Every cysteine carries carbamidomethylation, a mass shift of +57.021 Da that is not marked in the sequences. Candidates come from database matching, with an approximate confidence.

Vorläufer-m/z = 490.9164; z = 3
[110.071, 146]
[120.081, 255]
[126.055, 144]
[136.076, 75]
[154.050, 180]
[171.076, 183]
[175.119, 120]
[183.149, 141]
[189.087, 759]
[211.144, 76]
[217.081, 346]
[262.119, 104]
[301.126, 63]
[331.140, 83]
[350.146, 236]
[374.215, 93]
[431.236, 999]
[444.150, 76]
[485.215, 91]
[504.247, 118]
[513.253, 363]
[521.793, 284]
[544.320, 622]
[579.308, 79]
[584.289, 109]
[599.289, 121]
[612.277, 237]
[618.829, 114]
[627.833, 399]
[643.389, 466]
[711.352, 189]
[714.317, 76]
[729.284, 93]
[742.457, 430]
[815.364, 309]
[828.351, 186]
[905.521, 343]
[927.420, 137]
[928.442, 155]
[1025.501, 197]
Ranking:
1. SEPDHYVVIGAQR (secure, 99%)
Modifications: none; Precursor error: +0.7 ppm; Share of listed intensity explained: 67%; Backbone bonds with an ion: 10 of 12; Neutral mass: 1469.727 Da; Stretches of unproven order: S1-E2, A11-Q12
Peak identities: 110.071 = Imm-H, 136.076 = Imm-Y, 175.119 = y1, 189.087 = a2, 217.081 = b2, 350.146 = internal PDH, 374.215 = y3, 431.236 = y4, 521.793 = y9++, 544.320 = y5, 579.308 = y10++, 612.277 = internal PDHYV, 618.829 = y11-H2O++, 627.833 = y11++, 643.389 = y6, 729.284 = b6, 742.457 = y7, 828.351 = b7, 905.521 = y8, 927.420 = b8
Likely co-fragmented peptide: FNSVPLTDTGHER, charge 3, m/z 491.57; its peaks: 262.119 = b2, 599.289 = y5, 714.317 = y6, 815.364 = y7, 1025.501 = y9

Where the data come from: Recorded for this sample: run type: standard. The peptide ions were fragmented by HCD. The sample consists of synthetic peptides.